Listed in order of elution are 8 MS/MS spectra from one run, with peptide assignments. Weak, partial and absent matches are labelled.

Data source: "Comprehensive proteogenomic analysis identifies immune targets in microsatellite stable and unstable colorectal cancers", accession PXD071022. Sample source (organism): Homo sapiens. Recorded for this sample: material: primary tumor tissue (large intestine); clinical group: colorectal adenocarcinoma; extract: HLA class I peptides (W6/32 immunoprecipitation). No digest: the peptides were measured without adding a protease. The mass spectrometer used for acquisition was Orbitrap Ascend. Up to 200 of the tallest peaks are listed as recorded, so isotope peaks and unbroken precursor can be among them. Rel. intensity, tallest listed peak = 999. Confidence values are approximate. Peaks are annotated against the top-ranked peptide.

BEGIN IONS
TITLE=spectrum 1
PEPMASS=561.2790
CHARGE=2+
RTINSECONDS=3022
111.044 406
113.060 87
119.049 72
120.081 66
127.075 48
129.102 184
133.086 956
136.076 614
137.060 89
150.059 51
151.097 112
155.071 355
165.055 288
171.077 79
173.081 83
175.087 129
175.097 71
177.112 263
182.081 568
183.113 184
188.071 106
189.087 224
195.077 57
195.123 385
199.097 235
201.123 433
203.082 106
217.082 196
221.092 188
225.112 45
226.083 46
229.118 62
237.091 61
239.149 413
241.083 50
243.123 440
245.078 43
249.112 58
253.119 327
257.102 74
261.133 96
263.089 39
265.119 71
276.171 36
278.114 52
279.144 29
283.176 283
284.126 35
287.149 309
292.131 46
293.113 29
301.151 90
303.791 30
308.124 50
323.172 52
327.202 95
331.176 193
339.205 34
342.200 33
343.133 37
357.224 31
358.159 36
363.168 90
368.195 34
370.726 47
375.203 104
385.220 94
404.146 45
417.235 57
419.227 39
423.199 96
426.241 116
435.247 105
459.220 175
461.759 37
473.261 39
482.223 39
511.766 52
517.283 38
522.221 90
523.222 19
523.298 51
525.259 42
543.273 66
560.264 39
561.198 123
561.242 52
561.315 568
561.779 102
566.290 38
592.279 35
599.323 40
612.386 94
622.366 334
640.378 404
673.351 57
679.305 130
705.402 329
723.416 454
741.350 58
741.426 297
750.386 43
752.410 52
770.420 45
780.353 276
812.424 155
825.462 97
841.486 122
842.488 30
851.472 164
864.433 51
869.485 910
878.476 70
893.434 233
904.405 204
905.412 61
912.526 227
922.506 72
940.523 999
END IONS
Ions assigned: nothing assigned
ID: not identified
Observed mass: 1120.543 Da

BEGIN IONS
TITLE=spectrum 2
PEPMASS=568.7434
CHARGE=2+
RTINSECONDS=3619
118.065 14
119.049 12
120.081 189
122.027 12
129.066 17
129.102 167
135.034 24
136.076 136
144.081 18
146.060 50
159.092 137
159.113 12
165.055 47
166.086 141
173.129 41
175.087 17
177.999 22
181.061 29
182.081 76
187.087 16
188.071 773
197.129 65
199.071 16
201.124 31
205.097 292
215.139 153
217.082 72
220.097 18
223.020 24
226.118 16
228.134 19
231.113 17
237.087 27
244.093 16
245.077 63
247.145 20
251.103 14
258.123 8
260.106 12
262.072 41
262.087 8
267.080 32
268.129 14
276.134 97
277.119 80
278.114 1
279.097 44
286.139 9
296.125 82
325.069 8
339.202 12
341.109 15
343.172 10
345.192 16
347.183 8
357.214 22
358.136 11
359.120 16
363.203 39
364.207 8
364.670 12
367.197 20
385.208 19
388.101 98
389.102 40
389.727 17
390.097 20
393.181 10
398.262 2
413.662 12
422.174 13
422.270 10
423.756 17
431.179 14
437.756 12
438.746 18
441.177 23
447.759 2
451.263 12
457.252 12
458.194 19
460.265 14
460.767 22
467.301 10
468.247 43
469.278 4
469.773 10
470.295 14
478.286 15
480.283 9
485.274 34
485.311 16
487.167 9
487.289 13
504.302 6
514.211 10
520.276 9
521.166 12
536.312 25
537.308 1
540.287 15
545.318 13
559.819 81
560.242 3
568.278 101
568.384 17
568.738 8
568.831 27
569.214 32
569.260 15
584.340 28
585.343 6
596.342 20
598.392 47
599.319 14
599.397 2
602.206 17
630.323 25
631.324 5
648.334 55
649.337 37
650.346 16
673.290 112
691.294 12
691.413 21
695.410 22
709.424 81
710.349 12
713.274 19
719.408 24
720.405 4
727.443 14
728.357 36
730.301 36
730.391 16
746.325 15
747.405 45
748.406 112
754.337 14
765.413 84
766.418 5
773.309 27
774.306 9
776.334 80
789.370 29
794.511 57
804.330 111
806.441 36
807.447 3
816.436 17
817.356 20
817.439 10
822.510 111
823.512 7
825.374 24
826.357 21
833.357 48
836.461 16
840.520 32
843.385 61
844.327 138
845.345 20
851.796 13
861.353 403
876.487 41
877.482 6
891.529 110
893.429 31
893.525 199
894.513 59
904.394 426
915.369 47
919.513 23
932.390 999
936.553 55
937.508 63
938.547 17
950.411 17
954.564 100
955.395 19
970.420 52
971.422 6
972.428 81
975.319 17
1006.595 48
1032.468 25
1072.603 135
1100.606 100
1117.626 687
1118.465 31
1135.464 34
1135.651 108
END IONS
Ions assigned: 159.092 W immonium | 187.087 y1-H2O+ | 205.097 y1+ | 258.123 y2-H2O+ | 260.106 int MGA | 276.134 y2+ | 343.172 b3+ | 422.174 b8-H2O++ | 431.179 b8++ | 441.177 b4-NH3+ | 673.290 b6+ | 776.334 a7+ | 804.330 b7+ | 833.357 a8+ | 844.327 b8-NH3+ | 861.353 b8+ | 904.394 a9+ | 915.369 b9-NH3+ | 932.390 b9+ | 950.411 y8+
ID: DARDTNMGAW (95%)
From protein: E3 ubiquitin-protein ligase UHRF1 (UHRF1, Q96T88); Observed mass: 1135.472 Da
Likely co-fragmented peptide: DENENKIEF (2+, m/z 569.26): 166.086 y1+ | 245.077 b2+ | 359.120 b3+ | 602.206 b5+ | 730.301 b6+ | 843.385 b7+ | 972.428 b8+

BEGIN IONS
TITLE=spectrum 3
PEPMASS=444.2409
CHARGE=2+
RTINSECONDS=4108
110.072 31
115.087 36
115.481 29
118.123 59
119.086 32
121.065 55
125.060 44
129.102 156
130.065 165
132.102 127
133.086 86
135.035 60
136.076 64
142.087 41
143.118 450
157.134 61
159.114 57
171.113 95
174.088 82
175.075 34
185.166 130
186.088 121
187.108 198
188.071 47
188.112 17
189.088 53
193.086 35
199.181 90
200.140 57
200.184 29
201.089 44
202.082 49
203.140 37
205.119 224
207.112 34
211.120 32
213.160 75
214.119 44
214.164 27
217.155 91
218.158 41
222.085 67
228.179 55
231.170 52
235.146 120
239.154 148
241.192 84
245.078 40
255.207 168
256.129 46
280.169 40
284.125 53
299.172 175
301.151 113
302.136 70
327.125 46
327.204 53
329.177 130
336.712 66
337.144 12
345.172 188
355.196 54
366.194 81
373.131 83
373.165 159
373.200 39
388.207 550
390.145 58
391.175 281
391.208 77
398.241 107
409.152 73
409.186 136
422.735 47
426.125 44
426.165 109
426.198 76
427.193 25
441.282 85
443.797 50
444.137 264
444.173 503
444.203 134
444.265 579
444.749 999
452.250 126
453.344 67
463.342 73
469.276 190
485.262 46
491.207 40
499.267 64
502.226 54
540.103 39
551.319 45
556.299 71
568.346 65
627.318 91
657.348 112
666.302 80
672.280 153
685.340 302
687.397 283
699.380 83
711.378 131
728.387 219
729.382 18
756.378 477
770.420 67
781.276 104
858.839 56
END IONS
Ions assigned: nothing assigned
ID: no reliable match
Observed mass: 886.467 Da

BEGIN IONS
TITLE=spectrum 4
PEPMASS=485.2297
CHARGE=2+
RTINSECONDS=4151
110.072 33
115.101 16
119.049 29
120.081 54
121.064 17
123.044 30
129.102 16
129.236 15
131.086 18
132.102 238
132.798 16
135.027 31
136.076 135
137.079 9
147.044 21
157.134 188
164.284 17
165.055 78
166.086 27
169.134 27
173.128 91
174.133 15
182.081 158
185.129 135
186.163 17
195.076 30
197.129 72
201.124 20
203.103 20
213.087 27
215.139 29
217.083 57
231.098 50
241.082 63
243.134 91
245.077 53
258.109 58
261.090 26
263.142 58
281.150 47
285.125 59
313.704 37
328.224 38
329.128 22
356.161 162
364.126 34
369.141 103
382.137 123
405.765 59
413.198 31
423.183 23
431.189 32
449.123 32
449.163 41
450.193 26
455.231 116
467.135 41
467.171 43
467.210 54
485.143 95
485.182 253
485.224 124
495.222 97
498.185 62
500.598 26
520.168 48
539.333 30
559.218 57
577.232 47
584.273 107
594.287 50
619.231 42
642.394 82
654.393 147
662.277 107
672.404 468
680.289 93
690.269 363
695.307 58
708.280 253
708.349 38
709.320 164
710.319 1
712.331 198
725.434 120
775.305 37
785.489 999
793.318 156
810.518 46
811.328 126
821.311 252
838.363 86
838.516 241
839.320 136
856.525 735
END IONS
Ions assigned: 110.072 H immonium | 132.102 y1+ | 217.083 a2+ | 243.134 y2-H2O+ | 245.077 b2+ | 364.126 b3-H2O+ | 382.137 b3+ | 495.222 b4+ | 594.287 b5+ | 709.320 b6+ | 710.319 b6+ 13C | 838.363 b7+
ID: DEHLVDEL (90%)
From protein: Phosphatidylinositol 4-kinase alpha (PI4KA, P42356); Observed mass: 968.445 Da
Likely co-fragmented peptide: IAISRTPVL (2+, m/z 485.31): 185.129 b2+ | 328.224 y3+ | 642.394 b6+ | 672.404 y6+ | 785.489 y7+ | 838.516 b8+ | 856.525 y8+

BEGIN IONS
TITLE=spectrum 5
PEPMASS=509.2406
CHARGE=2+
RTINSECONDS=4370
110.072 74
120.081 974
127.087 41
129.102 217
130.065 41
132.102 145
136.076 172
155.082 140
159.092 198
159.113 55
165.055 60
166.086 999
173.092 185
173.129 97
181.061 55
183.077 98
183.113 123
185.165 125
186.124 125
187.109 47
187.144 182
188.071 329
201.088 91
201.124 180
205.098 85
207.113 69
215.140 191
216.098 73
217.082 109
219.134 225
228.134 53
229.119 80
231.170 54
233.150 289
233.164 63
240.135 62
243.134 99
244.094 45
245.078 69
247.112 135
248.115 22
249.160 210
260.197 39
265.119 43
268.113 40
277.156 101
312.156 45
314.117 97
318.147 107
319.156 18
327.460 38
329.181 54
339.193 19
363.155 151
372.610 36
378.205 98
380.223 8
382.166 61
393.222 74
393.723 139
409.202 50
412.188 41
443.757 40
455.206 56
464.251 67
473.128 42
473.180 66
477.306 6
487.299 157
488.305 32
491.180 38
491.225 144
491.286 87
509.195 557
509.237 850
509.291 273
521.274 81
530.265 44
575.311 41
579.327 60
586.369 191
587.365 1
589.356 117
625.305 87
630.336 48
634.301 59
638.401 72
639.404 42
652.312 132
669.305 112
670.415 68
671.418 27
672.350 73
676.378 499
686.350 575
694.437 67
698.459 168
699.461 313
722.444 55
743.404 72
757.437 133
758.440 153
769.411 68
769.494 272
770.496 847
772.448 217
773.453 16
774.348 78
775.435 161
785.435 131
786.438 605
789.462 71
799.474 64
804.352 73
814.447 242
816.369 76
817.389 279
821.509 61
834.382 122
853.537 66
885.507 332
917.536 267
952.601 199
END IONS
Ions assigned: nothing assigned
ID: not identified
Observed mass: 1016.467 Da

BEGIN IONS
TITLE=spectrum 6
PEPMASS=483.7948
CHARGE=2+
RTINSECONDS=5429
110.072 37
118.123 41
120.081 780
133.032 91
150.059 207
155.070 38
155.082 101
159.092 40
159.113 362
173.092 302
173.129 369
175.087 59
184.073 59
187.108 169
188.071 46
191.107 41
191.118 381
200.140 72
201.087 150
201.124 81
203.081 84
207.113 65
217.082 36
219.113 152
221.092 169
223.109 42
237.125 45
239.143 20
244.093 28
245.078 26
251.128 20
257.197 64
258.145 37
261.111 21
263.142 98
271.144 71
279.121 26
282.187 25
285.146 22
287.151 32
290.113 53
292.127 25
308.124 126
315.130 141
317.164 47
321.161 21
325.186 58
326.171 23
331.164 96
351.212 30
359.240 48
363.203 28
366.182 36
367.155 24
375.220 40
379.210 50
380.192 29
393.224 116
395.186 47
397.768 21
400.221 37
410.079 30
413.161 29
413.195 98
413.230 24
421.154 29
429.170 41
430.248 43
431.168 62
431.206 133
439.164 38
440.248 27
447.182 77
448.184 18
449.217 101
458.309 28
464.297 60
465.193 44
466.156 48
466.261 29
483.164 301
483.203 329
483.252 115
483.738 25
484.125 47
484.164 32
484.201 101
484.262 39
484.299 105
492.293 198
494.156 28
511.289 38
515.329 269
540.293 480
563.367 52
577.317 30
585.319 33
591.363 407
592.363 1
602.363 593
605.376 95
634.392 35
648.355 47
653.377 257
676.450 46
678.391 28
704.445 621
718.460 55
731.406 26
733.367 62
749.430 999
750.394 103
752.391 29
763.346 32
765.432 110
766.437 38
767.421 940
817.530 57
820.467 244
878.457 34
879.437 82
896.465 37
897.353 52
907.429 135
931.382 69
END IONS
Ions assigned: 110.072 H immonium | 150.059 y1+ | 263.142 y2+ | 351.212 a4+ | 379.210 b4+ | 464.297 a5+ | 492.293 b5+ | 563.367 a6+ | 591.363 b6+ | 592.363 b6+ 13C | 676.450 a7+ | 704.445 b7+ | 817.530 b8+
ID: VAAHLVIIM (85%); none of these (15%)
From protein: U5 small nuclear ribonucleoprotein 200 kDa helicase (SNRNP200, O75643); Observed mass: 965.575 Da
Likely co-fragmented peptide: AENLFRAF (2+, m/z 484.25): 201.087 b2+ | 237.125 y2+ | 315.130 b3+ | 393.224 y3+ | 540.293 y4+ | 653.377 y5+ | 767.421 y6+ | 896.465 y7+

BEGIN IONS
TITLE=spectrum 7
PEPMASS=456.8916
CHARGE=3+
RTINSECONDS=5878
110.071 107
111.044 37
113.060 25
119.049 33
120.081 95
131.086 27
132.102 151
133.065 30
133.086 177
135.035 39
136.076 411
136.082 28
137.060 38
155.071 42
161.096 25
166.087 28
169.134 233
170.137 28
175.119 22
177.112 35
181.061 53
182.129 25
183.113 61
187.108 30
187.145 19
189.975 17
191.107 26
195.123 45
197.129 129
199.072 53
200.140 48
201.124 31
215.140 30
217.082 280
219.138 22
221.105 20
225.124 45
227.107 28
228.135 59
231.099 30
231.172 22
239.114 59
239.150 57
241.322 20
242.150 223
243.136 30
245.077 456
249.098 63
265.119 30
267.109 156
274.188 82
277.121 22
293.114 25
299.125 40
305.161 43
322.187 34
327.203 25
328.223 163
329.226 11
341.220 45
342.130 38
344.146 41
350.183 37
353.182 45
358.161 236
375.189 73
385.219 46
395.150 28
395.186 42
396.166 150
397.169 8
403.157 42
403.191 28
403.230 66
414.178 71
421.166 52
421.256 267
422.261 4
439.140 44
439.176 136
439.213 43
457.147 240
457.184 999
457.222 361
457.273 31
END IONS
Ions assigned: nothing assigned
ID: not identified
Observed mass: 1367.653 Da

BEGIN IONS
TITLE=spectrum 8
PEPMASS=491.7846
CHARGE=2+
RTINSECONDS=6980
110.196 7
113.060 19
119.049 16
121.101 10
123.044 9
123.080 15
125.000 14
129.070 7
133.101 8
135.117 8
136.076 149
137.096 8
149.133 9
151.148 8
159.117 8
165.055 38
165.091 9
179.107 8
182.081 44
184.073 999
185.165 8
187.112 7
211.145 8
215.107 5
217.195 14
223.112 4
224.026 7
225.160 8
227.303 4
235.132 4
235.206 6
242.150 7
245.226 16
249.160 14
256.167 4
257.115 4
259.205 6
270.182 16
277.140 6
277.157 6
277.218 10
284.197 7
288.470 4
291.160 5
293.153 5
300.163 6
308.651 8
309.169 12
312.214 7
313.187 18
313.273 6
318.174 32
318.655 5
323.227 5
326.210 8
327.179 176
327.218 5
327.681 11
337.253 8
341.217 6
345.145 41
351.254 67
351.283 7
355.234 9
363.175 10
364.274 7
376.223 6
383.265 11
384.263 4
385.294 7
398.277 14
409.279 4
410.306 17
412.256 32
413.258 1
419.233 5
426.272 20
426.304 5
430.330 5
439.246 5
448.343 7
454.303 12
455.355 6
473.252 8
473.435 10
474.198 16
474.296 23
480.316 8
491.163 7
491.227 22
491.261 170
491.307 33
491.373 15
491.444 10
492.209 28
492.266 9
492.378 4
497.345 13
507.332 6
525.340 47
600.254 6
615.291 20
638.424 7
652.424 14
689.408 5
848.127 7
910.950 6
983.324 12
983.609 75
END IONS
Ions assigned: 136.076 Y immonium | 182.081 y1+ | 256.167 b3+ | 313.187 b4+ | 345.145 y2+ | 398.277 a5+ | 426.272 b5+ | 497.345 a6+ | 507.332 b6-H2O+ | 525.340 b6+ | 638.424 b7+
ID: AAIGLVIYY (70%); AQLLVLYY (25%)
Observed mass: 981.555 Da